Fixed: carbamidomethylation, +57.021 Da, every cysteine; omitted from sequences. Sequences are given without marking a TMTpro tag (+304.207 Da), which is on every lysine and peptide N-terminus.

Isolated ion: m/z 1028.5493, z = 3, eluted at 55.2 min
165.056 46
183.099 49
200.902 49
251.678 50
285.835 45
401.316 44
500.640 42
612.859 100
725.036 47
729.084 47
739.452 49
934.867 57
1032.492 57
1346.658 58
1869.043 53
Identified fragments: 612.859 -> b6++; 1346.658 -> y11; 1032.492 -> y8
Sequence: KGTDVDVGPFLNSLVQEGEWER (60%)
Neutral mass: 3082.626 Da

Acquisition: This sample is of Mus musculus origin. Recorded for this sample: material: medial prefrontal cortex. The proteins had been digested by trypsin. The peptides were measured on Orbitrap Fusion Lumos.